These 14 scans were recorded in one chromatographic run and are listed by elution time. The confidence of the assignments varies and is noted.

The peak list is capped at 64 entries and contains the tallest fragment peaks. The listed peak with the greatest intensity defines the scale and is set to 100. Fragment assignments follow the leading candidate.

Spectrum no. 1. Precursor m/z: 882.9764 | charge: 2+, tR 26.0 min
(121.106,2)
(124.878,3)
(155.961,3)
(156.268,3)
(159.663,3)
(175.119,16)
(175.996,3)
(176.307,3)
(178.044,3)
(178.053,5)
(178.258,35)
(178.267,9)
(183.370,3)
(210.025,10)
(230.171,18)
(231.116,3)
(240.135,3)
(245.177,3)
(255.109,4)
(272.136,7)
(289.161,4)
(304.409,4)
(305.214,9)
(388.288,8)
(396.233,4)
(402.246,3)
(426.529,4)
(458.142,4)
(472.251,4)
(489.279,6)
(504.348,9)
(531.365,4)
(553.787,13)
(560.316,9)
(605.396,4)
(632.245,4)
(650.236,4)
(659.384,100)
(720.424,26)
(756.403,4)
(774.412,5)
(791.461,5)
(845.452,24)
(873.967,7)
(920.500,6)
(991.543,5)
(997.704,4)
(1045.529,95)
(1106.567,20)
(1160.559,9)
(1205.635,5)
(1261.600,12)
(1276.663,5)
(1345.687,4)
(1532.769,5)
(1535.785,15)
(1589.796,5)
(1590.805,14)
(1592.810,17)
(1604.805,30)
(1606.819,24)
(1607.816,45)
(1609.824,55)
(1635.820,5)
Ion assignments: 175.119 is y1, 289.161 is y2, 402.246 is y3, 489.279 is y4, 560.316 is y5, 659.384 is y6, 774.412 is y7, 845.452 is y8, 1045.529 is y10, 1160.559 is y11, 1261.600 is y12, 504.348 is b2, 605.396 is b3, 720.424 is b4, 791.461 is b5, 920.500 is b6, 991.543 is b7, 1106.567 is b8, 553.787 is b8(2+), 1205.635 is b9, 1276.663 is b10, 272.136 is y2-17, 472.251 is y4-17, 756.403 is y7-18, 1345.687 is b11-18, 873.967 is p-18(2+), 305.214 is tag ion
Top hit: K(tmtpro)ATDAEADVASLNR
Certainty: favoured
Competing matches: (tmtpro)-KATDAEADVASLNR (outside chance)

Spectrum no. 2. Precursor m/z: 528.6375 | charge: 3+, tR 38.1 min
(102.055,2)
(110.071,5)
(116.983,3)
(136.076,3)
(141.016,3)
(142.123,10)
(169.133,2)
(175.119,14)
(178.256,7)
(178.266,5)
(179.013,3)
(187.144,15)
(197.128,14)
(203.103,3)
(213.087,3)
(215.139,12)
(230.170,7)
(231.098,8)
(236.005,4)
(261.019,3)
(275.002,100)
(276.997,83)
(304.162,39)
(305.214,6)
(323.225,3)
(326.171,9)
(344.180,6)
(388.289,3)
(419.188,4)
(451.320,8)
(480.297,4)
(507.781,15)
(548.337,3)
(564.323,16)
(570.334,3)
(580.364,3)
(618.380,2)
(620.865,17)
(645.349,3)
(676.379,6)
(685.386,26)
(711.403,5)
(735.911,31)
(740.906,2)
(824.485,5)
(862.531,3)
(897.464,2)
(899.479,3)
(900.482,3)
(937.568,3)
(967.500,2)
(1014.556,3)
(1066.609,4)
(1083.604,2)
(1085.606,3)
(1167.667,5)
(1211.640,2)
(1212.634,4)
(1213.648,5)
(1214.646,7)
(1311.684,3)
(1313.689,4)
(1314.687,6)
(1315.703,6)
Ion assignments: 175.119 is y1, 304.162 is y2, 419.188 is y3, 1014.556 is y5, 507.781 is y5(2+), 564.323 is y6(2+), 620.865 is y7(2+), 685.386 is y8(2+), 735.911 is y9(2+), 215.139 is b2, 344.180 is b3, 676.379 is y8-18(2+), 197.128 is b2-18, 326.171 is b3-18, 187.144 is a2, 711.403 is internal YK(tmtpro)D, 824.485 is internal LYK(tmtpro)D, 102.055 is imm E, 136.076 is imm Y, 305.214 is tag ion
Top hit: ITELLYK(tmtpro)DER
Certainty: secure
Error: +1.0 ppm; From protein: Leucine-rich PPR motif-containing protein, mitochondrial (Lrpprc, Q6PB66); Protein's organism: Mus musculus

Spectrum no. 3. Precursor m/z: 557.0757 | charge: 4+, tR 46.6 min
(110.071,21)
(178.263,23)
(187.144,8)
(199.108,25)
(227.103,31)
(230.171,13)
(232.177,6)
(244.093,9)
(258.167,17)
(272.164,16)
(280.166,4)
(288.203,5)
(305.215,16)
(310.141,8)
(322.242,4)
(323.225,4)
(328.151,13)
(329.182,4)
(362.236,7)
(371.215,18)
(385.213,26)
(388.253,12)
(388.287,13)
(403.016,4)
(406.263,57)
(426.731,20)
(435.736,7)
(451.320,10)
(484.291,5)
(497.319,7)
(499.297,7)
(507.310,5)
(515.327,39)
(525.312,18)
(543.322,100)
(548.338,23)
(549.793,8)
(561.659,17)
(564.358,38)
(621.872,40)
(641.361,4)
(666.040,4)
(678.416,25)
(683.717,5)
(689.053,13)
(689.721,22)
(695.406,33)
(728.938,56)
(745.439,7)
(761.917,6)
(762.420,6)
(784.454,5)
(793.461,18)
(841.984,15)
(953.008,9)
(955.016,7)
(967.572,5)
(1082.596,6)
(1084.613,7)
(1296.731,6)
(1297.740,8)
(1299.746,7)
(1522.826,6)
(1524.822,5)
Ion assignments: 451.320 is y1, 548.338 is y2, 695.406 is y3, 564.358 is y4(2+), 621.872 is y5(2+), 678.416 is y6(2+), 728.938 is y7(2+), 793.461 is y8(2+), 841.984 is y9(2+), 561.659 is y9(3+), 406.263 is b1, 543.322 is b2, 272.164 is b2(2+), 385.213 is b4(2+), 435.736 is b5(2+), 549.793 is b7(2+), 784.454 is y8-18(2+), 525.312 is b2-18, 426.731 is b5-18(2+), 515.327 is a2, 199.108 is internal PE-28, 227.103 is internal PE, 310.141 is internal PET-18, 328.151 is internal PET, 110.071 is imm H, 305.215 is tag ion
Top hit: (tmtpro)-THPETLDK(tmtpro)FD(-h2o)K(tmtpro)
Certainty: probable
Error: +2.8 ppm; From protein: Myoglobin (Mb, P04247); Protein's organism: Mus musculus

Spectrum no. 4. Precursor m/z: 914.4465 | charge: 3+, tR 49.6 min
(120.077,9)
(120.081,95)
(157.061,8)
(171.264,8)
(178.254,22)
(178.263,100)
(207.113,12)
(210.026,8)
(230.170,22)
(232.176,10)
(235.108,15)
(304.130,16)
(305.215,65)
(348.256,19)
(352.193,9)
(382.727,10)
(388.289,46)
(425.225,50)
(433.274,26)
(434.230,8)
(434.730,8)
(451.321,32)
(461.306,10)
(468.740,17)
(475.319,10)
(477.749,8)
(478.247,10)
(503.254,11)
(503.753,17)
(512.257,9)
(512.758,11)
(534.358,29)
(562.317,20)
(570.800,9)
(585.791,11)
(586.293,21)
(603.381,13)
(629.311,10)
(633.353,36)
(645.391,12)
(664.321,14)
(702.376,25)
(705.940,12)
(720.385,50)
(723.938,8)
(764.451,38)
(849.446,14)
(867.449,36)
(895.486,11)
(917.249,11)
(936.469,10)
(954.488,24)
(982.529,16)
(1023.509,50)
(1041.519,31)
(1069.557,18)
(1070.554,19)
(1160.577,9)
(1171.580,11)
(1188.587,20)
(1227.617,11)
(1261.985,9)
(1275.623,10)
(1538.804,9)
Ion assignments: 451.321 is y1, 433.274 is b1, 562.317 is b2, 633.353 is b3, 720.385 is b4, 867.449 is b5, 954.488 is b6, 1041.519 is b7, 1188.587 is b8, 1275.623 is b9, 895.486 is y5-64, 1069.557 is y7-64, 1227.617 is y9-64, 702.376 is b4-18, 849.446 is b5-18, 936.469 is b6-18, 1023.509 is b7-18, 120.081 is imm F, 305.215 is tag ion, 1070.554 is y7-64 isotope
Top hit: (tmtpro)-QEASFSSFSSSSASSM(ox)TEMK(tmtpro) at M+1
Certainty: uncertain
Competing matches: (tmtpro)-QEASFSSFSSSSASSMTEM(ox)K(tmtpro) at M+1 (outside chance)
From protein: Titin (Ttn, A2ASS6); Protein's organism: Mus musculus

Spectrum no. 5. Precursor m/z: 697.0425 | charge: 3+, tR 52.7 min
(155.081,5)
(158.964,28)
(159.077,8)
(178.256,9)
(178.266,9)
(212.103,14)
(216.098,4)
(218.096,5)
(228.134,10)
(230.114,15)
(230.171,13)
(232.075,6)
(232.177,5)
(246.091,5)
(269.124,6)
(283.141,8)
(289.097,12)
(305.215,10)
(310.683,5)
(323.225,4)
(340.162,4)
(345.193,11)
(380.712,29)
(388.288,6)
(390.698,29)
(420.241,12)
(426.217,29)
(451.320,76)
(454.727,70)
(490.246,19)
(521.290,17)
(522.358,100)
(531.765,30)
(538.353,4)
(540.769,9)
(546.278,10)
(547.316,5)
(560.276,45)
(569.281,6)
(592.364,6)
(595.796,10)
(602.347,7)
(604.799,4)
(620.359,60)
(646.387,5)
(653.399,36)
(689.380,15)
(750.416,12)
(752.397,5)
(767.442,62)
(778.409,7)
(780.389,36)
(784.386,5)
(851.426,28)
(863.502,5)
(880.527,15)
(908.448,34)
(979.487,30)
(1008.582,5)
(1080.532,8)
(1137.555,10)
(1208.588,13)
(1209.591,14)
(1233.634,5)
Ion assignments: 451.320 is y1, 522.358 is y2, 653.399 is y3, 767.442 is y4, 880.527 is y5, 1008.582 is y7, 420.241 is b1, 521.290 is b2, 620.359 is b3, 780.389 is b4, 851.426 is b5, 908.448 is b6, 979.487 is b7, 1080.532 is b8, 1137.555 is b9, 1208.588 is b10, 750.416 is y4-17, 863.502 is y5-17, 602.347 is b3-18, 592.364 is a3, 752.397 is a4, 159.077 is internal TG, 212.103 is internal GAT-18, 218.096 is internal NM-28, 228.134 is internal IN, 230.114 is internal GAT, 232.075 is internal C(cam)A, 246.091 is internal NM, 289.097 is internal C(cam)AG, 305.215 is tag ion, 1209.591 is b10 isotope
Top hit: (tmtpro)-DTVC(cam)AGATGAINMAK(tmtpro) at M+1
Certainty: secure
From protein: Perilipin-4 (Plin4, O88492); Protein's organism: Mus musculus

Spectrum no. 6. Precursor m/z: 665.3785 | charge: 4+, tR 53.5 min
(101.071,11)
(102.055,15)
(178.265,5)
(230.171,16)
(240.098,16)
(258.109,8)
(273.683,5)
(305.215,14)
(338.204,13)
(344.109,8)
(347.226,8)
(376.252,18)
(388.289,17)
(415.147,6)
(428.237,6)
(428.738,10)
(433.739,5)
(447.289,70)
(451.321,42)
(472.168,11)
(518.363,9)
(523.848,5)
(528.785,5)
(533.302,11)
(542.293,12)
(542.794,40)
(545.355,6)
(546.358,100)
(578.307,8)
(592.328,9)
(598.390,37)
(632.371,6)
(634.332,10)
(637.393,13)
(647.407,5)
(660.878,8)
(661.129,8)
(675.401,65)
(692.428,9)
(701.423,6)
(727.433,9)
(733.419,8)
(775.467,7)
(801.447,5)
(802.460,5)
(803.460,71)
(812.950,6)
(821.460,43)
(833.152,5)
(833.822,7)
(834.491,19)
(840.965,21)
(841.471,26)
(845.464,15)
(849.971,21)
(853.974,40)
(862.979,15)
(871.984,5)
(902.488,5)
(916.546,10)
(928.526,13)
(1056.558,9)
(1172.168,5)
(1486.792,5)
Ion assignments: 451.321 is y1, 598.390 is y2, 727.433 is y3, 841.471 is y4, 637.393 is y5(2+), 701.423 is y6(2+), 821.460 is y8(2+), 871.984 is y9(2+), 928.526 is y10(2+), 376.252 is b1, 447.289 is b2, 546.358 is b3, 675.401 is b4, 803.460 is b5, 916.546 is b6, 812.950 is y8-17(2+), 862.979 is y9-18(2+), 518.363 is a3, 647.407 is a4, 775.467 is a5, 660.878 is p-18(4+), 661.129 is p-17(4+), 240.098 is internal EQ-18, 258.109 is internal EQ, 801.447 is internal E(-h2o)EQK(tmtpro), 101.071 is imm Q, 102.055 is imm E, 305.215 is tag ion
Top hit: (tmtpro)-AAVEQLTE(-h2o)EQK(tmtpro)NEFK(tmtpro)
Certainty: uncertain
Competing matches: (tmtpro)-AAVEQLTEE(-h2o)QK(tmtpro)NEFK(tmtpro) (uncertain); (tmtpro)-AAVEQLT(-h2o)EEQK(tmtpro)NEFK(tmtpro) (outside chance)
From protein: Troponin C, slow skeletal and cardiac muscles (Tnnc1, P19123); Protein's organism: Mus musculus

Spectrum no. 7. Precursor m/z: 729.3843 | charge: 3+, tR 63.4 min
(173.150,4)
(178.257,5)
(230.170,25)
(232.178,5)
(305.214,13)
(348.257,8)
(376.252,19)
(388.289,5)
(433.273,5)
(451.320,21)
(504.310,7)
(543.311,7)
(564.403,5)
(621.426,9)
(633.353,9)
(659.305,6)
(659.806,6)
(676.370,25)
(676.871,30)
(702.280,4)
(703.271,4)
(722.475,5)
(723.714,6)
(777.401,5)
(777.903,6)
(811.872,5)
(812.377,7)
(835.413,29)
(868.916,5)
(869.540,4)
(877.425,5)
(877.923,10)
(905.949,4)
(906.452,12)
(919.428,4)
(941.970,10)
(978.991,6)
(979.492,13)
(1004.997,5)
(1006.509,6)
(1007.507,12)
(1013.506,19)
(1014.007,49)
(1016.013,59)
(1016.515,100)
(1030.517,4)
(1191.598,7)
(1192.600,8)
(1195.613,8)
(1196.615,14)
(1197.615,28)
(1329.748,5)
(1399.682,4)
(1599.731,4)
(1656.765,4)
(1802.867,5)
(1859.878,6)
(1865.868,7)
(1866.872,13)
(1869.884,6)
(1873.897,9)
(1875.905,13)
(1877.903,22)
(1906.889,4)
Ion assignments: 451.320 is y1, 564.403 is y2, 621.426 is y3, 722.475 is y4, 869.540 is y5, 1329.748 is y9, 777.401 is y11(2+), 905.949 is y14(2+), 376.252 is b1, 433.273 is b2, 504.310 is b3, 633.353 is b4, 348.257 is a1, 723.714 is p-17(3+), 305.214 is tag ion, 777.903 is y11(2+) isotope
Top hit: (tmtpro)-AGAESDGQFQFTGIK(tmtpro) plus a sodium ion in place of a proton (+21.982 Da), site not determined
Certainty: probable
From protein: ATP synthase F(0) complex subunit k, mitochondrial (Atp5mk, Q78IK2); Protein's organism: Mus musculus

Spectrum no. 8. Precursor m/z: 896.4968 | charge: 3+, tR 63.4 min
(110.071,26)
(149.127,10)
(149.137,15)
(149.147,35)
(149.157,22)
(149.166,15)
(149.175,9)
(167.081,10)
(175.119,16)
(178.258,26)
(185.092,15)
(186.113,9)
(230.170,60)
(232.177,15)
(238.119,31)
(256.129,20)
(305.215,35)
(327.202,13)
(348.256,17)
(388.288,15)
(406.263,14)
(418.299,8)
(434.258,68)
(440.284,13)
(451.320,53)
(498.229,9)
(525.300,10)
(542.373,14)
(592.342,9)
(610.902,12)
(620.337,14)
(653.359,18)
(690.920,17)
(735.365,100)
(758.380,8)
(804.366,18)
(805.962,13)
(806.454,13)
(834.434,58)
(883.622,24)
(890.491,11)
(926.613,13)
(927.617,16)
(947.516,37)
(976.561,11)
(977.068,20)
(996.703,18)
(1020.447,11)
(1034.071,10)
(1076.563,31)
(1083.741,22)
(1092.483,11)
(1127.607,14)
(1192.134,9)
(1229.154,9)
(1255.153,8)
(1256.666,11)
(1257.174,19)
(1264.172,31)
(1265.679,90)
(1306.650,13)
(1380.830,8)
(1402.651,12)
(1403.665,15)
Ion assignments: 451.320 is y1, 883.622 is y2, 996.703 is y3, 1083.741 is y4, 542.373 is y4(2+), 610.902 is y5(2+), 1380.830 is y6, 690.920 is y6(2+), 805.962 is y8(2+), 976.561 is y11(2+), 1034.071 is y12(2+), 434.258 is b1, 620.337 is b2, 735.365 is b3, 834.434 is b4, 947.516 is b5, 1076.563 is b6, 1306.650 is b8, 406.263 is a1, 592.342 is a2, 890.491 is p-17(3+), 110.071 is imm H, 305.215 is tag ion, 977.068 is y11(2+) isotope
Top hit: (tmtpro)-EWDVLETEC(cam)HSLK(tmtpro)K(tmtpro) at M+1
Certainty: secure
From protein: Sarcolemmal membrane-associated protein (Slmap, Q3URD3); Protein's organism: Mus musculus

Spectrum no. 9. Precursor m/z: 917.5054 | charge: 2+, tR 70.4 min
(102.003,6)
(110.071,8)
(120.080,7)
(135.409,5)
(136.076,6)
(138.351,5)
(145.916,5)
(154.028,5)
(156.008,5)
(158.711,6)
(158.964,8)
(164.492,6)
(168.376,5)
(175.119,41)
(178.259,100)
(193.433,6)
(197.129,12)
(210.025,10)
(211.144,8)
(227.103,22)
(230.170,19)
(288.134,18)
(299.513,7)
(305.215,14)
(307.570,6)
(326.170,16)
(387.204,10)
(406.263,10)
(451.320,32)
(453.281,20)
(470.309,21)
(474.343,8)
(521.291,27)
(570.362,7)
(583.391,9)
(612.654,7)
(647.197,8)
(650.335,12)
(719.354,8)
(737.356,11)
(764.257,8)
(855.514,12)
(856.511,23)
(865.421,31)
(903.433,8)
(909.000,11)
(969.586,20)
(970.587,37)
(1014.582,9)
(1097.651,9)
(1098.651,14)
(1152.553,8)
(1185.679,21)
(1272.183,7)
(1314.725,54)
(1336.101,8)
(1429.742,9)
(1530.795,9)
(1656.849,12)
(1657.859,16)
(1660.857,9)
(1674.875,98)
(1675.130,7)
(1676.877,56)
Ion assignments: 175.119 is y1, 470.309 is y4, 583.391 is y5, 969.586 is y8, 1097.651 is y9, 406.263 is b1, 521.291 is b2, 650.335 is b3, 737.356 is b4, 865.421 is b5, 1152.553 is b7, 453.281 is y4-17, 855.514 is y7-17, 719.354 is b4-18, 909.000 is p-17(2+), 387.204 is internal PW(kyn)V, 305.215 is tag ion
Top hit: (tmtpro)-TDESQPW(kyn)VLPVVR
Certainty: probable
Error: +0.3 ppm; From protein: Aspartate aminotransferase, cytoplasmic (Got1, P05201); Protein's organism: Mus musculus

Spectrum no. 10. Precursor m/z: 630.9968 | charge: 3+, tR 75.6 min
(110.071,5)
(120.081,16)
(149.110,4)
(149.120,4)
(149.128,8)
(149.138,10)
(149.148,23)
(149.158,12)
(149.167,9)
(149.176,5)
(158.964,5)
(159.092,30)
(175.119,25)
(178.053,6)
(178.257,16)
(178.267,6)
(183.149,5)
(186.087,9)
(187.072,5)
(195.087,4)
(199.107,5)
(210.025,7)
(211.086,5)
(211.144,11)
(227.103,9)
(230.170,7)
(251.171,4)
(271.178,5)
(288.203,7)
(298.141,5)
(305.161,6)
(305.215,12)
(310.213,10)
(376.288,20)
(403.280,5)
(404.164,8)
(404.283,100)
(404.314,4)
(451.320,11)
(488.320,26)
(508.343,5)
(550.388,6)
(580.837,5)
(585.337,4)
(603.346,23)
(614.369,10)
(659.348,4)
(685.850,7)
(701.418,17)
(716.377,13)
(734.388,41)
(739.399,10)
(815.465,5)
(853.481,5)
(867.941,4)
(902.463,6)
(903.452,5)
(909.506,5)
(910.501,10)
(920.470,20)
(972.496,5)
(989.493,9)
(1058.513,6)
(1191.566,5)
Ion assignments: 175.119 is y1, 288.203 is y2, 488.320 is y4, 603.346 is y5, 734.388 is y6, 920.470 is y7, 989.493 is y8, 404.283 is b1, 701.418 is b4, 815.465 is b5, 271.178 is y2-17, 585.337 is y5-18, 716.377 is y6-18, 902.463 is y7-18, 1058.513 is y9-18, 376.288 is a1, 186.087 is internal AN, 199.107 is internal PE-28, 227.103 is internal PE, 298.141 is internal PEA, 159.092 is imm W, 305.215 is tag ion
Top hit: (tmtpro)-VPEANSS(-h2o)WMDTVIR
Certainty: favoured
Competing matches: (tmtpro)-VPEANS(-h2o)SWMDTVIR (outside chance)
From protein: Dihydrolipoyllysine-residue acetyltransferase component of pyruvate dehydrogenase complex, mitochondrial (Dlat, Q8BMF4); Protein's organism: Mus musculus

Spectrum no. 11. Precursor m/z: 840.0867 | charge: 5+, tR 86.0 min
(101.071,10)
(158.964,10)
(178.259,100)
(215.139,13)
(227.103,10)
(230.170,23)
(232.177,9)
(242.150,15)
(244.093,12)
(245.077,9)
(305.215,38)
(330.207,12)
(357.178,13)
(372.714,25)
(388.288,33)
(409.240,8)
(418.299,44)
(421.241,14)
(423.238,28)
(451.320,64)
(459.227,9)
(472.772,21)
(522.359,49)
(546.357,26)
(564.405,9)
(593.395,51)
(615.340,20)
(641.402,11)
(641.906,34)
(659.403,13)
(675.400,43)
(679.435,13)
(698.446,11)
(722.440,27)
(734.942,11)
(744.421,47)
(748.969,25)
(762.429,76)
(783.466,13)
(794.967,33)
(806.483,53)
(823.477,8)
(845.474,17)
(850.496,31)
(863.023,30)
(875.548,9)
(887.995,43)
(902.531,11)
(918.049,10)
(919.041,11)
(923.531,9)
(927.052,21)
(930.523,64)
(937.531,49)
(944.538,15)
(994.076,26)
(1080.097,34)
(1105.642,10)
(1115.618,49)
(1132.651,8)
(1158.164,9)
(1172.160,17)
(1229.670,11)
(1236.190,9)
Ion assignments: 451.320 is y1, 522.359 is y2, 593.395 is y3, 722.440 is y4, 850.496 is y5, 641.906 is y6(2+), 698.446 is y7(2+), 748.969 is y8(2+), 806.483 is y9(2+), 863.023 is y10(2+), 927.052 is y11(2+), 418.299 is b1, 546.357 is b2, 675.400 is b3, 762.429 is b4, 930.523 is b6, 794.967 is b9(2+), 823.477 is b10(2+), 887.995 is b11(2+), 937.531 is b12(2+), 994.076 is b13(2+), 1080.097 is b15(2+), 1115.618 is b16(2+), 1172.160 is b17(2+), 1236.190 is b18(2+), 918.049 is y11-18(2+), 744.421 is b4-18, 902.531 is a6, 215.139 is internal TL, 227.103 is internal PE, 242.150 is internal LQ, 244.093 is internal GDA, 357.178 is internal QLD, 659.403 is internal PEK(tmtpro), 845.474 is internal PEK(tmtpro)GE, 944.538 is internal PEK(tmtpro)GEV, 101.071 is imm Q, 305.215 is tag ion
Top hit: (tmtpro)-LQESPAPEK(tmtpro)GEVLGDALQLDTLK(tmtpro)QEAAK(tmtpro) at M+1
Certainty: secure
From protein: Nuclear mitotic apparatus protein 1 (Numa1, E9Q7G0); Protein's organism: Mus musculus

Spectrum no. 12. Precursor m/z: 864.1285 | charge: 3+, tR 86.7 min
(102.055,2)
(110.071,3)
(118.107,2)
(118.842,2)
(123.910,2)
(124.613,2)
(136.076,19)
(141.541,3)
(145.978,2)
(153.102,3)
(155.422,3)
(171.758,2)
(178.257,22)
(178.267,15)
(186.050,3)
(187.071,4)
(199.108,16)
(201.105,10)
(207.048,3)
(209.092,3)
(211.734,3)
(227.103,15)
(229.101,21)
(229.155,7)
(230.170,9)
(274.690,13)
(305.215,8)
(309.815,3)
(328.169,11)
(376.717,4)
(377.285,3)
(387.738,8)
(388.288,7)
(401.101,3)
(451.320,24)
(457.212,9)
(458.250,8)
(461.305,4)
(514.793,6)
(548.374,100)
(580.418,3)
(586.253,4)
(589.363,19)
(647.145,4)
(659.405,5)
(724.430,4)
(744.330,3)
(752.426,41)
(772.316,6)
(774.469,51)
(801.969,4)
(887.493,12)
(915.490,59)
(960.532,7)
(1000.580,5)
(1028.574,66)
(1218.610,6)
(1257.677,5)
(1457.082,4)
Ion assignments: 451.320 is y1, 548.374 is y2, 274.690 is y2(2+), 774.469 is y4, 387.738 is y4(2+), 960.532 is y6, 1218.610 is y8, 589.363 is b3, 752.426 is b4, 915.490 is b5, 1028.574 is b6, 659.405 is y3-18, 724.430 is a4, 887.493 is a5, 1000.580 is a6, 187.071 is internal EG, 199.108 is internal EP-28, 209.092 is internal EP-18, 227.103 is internal EP, 102.055 is imm E, 136.076 is imm Y, 305.215 is tag ion
Top hit: (tmtpro)-GLNYYLPM(ox)VEEGEPEPK(tmtpro) at M+1
Certainty: favoured
Competing matches: (tmtpro)-GLNYYLP(ox)MVEEGEPEPK(tmtpro) at M+1 (outside chance)
From protein: Spectrin alpha chain, erythrocytic 1 (Spta1, P08032); Protein's organism: Mus musculus

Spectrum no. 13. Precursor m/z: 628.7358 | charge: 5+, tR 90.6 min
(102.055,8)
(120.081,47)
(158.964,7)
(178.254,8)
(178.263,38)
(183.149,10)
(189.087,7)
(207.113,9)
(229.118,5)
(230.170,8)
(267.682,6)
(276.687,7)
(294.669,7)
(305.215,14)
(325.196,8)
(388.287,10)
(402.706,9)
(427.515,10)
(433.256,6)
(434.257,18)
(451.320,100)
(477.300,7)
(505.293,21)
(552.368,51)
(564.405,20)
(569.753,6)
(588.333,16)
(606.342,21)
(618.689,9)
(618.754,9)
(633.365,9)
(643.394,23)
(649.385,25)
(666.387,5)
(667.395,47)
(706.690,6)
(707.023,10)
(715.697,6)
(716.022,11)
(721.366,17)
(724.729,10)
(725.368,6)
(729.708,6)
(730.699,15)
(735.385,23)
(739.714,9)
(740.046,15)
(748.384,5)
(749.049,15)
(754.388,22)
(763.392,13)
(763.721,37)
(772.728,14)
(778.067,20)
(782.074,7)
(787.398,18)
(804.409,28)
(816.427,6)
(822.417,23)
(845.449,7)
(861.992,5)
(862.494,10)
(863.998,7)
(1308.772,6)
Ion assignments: 451.320 is y1, 552.368 is y2, 276.687 is y2(2+), 667.395 is y3, 845.449 is y20(3+), 434.257 is b1, 505.293 is b2, 606.342 is b3, 735.385 is b4, 822.417 is b5, 267.682 is y2-18(2+), 649.385 is y3-18, 325.196 is y3-18(2+), 588.333 is b3-18, 804.409 is b5-18, 477.300 is a2, 229.118 is internal LD, 433.256 is internal LYR, 643.394 is internal PILYR, 102.055 is imm E, 120.081 is imm F, 305.215 is tag ion
Top hit: (tmtpro)-EATESFASDPILYRPVAVALDTK(tmtpro) + a calcium ion in place of two protons (+37.947 Da) (site open)
Certainty: uncertain

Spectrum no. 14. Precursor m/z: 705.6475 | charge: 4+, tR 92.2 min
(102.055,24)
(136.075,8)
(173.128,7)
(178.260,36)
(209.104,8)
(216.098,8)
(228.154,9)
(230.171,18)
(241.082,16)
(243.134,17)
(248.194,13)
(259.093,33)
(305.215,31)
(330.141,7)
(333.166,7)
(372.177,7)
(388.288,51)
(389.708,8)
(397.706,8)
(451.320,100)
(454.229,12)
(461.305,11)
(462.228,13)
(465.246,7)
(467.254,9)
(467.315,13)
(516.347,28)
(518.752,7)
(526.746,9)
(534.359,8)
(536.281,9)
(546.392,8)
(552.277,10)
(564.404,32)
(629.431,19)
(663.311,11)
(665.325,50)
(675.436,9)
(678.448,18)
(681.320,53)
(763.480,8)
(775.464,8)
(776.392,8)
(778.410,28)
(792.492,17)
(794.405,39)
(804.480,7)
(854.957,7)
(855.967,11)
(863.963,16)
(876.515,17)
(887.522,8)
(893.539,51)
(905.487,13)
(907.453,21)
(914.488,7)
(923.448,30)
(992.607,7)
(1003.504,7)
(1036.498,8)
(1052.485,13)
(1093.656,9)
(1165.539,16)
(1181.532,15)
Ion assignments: 451.320 is y1, 564.404 is y2, 678.448 is y3, 792.492 is y4, 893.539 is y5, 992.607 is y6, 1093.656 is y7, 763.480 is y8(2+), 465.246 is b1, 552.277 is b2, 681.320 is b3, 794.405 is b4, 923.448 is b5, 1052.485 is b6, 1181.532 is b7, 863.963 is b9(2+), 914.488 is b10(2+), 546.392 is y2-18, 775.464 is y4-17, 876.515 is y5-17, 663.311 is b3-18, 776.392 is b4-18, 854.957 is b9-18(2+), 905.487 is b10-18(2+), 216.098 is internal TN, 241.082 is internal EE-18, 243.134 is internal EL, 259.093 is internal EE, 330.141 is internal TNN, 372.177 is internal ELE, 516.347 is internal K(tmtpro)T-18, 534.359 is internal K(tmtpro)T, 675.436 is internal ELK(tmtpro), 804.480 is internal EELK(tmtpro), 102.055 is imm E, 305.215 is tag ion
Top hit: (tmtpro)-C(cam)SELEEELK(tmtpro)TVTNNLK(tmtpro)
Certainty: favoured

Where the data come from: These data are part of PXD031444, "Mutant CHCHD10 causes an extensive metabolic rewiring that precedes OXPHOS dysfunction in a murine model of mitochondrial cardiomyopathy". Sample origin: Mus musculus. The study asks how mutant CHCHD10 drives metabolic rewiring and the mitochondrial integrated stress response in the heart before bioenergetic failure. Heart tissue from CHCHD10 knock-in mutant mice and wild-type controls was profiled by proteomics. Sample conditions: material: heart. Protein cleavage by trypsin. How were the spectra acquired? On Orbitrap Fusion Lumos, using HCD.